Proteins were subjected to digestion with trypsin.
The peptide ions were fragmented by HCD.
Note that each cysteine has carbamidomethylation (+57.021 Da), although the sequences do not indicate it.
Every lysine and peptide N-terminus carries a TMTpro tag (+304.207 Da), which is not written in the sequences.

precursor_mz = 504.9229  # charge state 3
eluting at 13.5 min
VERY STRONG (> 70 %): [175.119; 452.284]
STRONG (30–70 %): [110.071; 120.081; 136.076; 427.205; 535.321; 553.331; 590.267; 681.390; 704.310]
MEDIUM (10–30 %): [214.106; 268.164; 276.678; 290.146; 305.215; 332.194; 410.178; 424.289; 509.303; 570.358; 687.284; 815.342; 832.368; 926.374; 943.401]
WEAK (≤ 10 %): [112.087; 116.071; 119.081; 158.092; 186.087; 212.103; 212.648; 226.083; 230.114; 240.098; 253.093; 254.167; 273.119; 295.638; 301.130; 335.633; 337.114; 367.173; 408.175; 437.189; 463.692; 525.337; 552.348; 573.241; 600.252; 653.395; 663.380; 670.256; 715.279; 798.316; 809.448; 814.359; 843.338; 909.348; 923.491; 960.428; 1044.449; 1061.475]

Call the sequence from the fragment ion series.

The precursor at m/z 504.9229 with charge 3+ has a neutral mass of 1511.747 Da.

For the y series, read from the C-terminus and start from water plus a proton (19.018):
y1 175.119: +156.101 = R
y2 290.146: +115.027 = D
y3 427.205: +137.059 = H
y4 590.267: +163.062 = Y
y5 704.310: +114.043 = N
y6 832.368: +128.058 = Q
y7 960.428: +128.060 = Q
y8 1061.475: +101.047 = T
Subtract the last y ion from the whole peptide (MH+): 451.28 = F with the terminal +304.21

We read the b series from the N-terminus, starting from a proton (1.007):
b1 452.284: +451.277 = F with the terminal +304.21
b2 553.331: +101.047 = T
b3 681.390: +128.059 = Q
b4 809.448: +128.058 = Q
b5 923.491: +114.043 = N

The matched peptide is FTQQNYHDR, calculated mass 1511.744 Da.

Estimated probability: 0.99
Labelled peaks: 110.071 = imm H | 112.087 = imm R-NH3 | 120.081 = imm F | 136.076 = imm Y | 158.092 = y1-NH3 | 175.119 = y1 | 212.103 = internal-TQ-H2O | 214.106 = y3 2+ | 230.114 = internal-TQ | 253.093 = internal-HD | 273.119 = y2-NH3 | 290.146 = y2 | 295.638 = y4 2+ | 301.130 = internal-YH | 305.215 = tag ion | 408.175 = y6-NH3 2+ | 410.178 = y3-NH3 | 424.289 = a1 | 427.205 = y3 | 452.284 = b1 | 525.337 = a2 | 535.321 = b2-H2O | 553.331 = b2 | 573.241 = y4-NH3 | 590.267 = y4 | 653.395 = a3 | 663.380 = b3-H2O | 681.390 = b3 | 687.284 = y5-NH3 | 704.310 = y5 | 809.448 = b4 | 814.359 = y6-H2O | 815.342 = y6-NH3 | 832.368 = y6 | 923.491 = b5 | 943.401 = y7-NH3 | 960.428 = y7 | 1044.449 = y8-NH3 | 1061.475 = y8